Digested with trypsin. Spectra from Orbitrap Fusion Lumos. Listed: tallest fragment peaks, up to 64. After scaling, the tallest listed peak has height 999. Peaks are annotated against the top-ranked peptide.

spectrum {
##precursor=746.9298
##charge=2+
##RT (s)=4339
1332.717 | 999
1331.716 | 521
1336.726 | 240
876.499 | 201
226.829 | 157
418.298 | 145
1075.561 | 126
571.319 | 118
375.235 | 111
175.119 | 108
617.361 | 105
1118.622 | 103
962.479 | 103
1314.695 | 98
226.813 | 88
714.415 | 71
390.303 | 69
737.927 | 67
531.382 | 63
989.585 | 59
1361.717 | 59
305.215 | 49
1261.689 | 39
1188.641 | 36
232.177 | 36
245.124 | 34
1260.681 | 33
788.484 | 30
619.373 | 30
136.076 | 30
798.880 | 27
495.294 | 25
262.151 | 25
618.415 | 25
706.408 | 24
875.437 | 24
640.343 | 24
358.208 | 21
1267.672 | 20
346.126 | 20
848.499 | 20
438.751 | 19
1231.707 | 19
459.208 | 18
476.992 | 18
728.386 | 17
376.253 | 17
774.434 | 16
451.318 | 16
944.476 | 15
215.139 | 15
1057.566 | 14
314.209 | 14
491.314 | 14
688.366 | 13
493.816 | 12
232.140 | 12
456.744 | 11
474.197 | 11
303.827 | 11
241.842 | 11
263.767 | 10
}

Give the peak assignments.
y1 175.119, y2-NH3 245.124, y2 262.151, cleaved tag 305.215, int SEE 346.126, y3-NH3 358.208, y3 375.235, a1 390.303, b1 418.298, int ISEE 459.208, b2 531.382, y5 617.361, b3 618.415, y6-H2O 728.386, precursor-H2O^2 737.927, a5 848.499, b5 876.499, y8-H2O 944.476, y8 962.479, b6 989.585, y9 1075.561, b7 1118.622, b8 1231.707

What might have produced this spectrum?
(tmtpro)-LISEEIELSR [near certain, 99%]

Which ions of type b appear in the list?
b1, b2, b3, b5, b6, b7 and b8.

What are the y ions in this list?
y1, y2, y3, y5, y8 and y9.